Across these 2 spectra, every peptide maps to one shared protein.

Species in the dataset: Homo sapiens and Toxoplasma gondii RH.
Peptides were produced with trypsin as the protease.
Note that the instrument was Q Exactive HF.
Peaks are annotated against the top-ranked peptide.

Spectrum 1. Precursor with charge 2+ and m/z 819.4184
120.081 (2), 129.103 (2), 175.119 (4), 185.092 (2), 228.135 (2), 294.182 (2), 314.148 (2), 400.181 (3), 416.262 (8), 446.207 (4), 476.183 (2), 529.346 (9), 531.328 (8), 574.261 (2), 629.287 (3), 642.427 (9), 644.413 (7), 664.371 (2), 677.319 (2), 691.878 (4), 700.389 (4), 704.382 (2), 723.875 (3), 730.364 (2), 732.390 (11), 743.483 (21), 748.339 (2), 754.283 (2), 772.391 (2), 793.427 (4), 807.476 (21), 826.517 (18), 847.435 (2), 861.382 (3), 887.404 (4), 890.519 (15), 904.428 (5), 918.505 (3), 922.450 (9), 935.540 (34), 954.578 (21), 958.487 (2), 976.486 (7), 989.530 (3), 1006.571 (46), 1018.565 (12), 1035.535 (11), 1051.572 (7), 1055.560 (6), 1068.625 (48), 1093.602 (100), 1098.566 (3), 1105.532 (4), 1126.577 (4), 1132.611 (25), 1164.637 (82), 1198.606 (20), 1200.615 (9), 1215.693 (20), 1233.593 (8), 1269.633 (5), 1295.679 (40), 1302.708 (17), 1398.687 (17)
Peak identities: 175.119 -> y1 | 416.262 -> y4 | 529.346 -> y5 | 642.427 -> y6 | 743.483 -> y7 | 890.519 -> y8 | 1018.565 -> y9 | 1132.611 -> y10 | 732.390 -> y13++ | 748.339 -> b7 | 826.517 -> y8-CH4SO | 954.578 -> y9-CH4SO | 1068.625 -> y10-CH4SO | 1215.693 -> y11-CH4SO | 700.389 -> y13-CH4SO++ | 723.875 -> y13-NH3++ | 120.081 -> immonium F
Top hit: SSPSFNQM[+15.9949]TLLAAVR (prob. 99%)
Apparently also in the isolation window: ASGEMASAQYITAALR (2+, m/z 820.41): 476.183 -> b5 | 531.328 -> y5 | 644.413 -> y6 | 807.476 -> y7 | 935.540 -> y8 | 1006.571 -> y9 | 1093.602 -> y10 | 1164.637 -> y11 | 1295.679 -> y12

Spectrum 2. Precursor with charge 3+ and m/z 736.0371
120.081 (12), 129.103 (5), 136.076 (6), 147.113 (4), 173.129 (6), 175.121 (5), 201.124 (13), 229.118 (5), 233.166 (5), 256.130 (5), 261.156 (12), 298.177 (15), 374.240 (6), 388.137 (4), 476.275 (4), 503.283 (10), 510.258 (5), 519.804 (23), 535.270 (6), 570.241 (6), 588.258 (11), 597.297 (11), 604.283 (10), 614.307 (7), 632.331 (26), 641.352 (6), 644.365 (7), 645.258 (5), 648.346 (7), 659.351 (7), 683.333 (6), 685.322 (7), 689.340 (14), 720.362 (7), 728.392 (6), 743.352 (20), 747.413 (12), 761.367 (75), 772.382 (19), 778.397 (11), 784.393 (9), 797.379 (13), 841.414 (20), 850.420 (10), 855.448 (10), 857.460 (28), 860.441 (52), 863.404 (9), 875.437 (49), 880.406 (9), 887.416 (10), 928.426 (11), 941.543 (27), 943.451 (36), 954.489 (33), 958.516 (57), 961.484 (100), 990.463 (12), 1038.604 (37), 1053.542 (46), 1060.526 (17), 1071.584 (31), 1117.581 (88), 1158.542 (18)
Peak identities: 147.113 -> y1 | 261.156 -> y2 | 374.240 -> y3 | 503.283 -> y4 | 632.331 -> y5 | 761.367 -> y6 | 860.441 -> y7 | 961.484 -> y8 | 1117.581 -> y10 | 659.351 -> b6 | 129.103 -> y1-H2O | 614.307 -> y5-H2O | 743.352 -> y6-H2O | 880.406 -> y16-H2O++ | 298.177 -> b3-H2O | 641.352 -> b6-H2O | 772.382 -> b7-H2O | 887.416 -> b8-NH3 | 173.129 -> internal VT-CO | 201.124 -> internal VT | 229.118 -> internal VE | 388.137 -> internal EEE
Top hit: TTLLTEMNNAGVTVEEEINK (prob. 99%)

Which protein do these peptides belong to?
Putative transmembrane protein (BN1205_045810, B9QFL1, Toxoplasma gondii).

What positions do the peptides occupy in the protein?
TTLLTEMNNAGVTVEEEINK (294-313), SSPSFNQMTLLAAVR (339-353).

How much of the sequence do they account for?
35 of 439 residues (8%).